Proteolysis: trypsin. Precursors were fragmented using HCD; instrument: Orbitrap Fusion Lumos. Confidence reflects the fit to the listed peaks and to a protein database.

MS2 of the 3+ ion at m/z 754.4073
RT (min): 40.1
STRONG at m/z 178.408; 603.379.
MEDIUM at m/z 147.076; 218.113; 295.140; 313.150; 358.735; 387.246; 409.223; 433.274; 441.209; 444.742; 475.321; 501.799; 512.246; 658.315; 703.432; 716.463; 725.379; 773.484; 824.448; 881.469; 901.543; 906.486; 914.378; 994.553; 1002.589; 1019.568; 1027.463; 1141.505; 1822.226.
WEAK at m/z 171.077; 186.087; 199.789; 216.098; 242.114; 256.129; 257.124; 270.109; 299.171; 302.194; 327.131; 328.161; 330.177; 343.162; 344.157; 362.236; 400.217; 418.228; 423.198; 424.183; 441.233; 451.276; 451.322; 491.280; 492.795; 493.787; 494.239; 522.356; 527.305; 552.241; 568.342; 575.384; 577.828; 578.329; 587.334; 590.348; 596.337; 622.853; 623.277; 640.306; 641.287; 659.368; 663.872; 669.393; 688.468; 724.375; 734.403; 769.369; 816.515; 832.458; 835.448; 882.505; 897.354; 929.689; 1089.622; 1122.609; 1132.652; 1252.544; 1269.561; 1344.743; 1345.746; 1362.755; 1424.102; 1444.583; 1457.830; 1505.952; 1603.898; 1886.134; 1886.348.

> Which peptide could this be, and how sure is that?
1. (+304.21)-GLQLGQTSTATIQPSQQAQ [very strong, 99%]

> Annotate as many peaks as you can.
147.076 -> y1, 218.113 -> y2, 295.140 -> int QPS-H2O, 299.171 -> int QLG, 313.150 -> int QPS, 328.161 -> y3-H2O, 344.157 -> int SQQ, 362.236 -> b1, 400.217 -> int LGQT, 441.209 -> int QPSQ, 475.321 -> b2, 512.246 -> int PSQQA, 575.384 -> a3, 603.379 -> b3, 640.306 -> y6-H2O, 641.287 -> y6-NH3, 658.315 -> y6, 688.468 -> a4, 716.463 -> b4, 773.484 -> b5, 901.543 -> b6, 1002.589 -> b7, 1089.622 -> b8, 1344.743 -> b11-H2O, 1345.746 -> b11-H2O 13C, 1362.755 -> b11, 1457.830 -> b12-H2O, 1603.898 -> b13

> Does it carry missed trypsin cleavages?
None were missed.

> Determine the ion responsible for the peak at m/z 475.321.
For m/z 475.321, the assignment is b2: the first 2 residues (GL), charge 1+.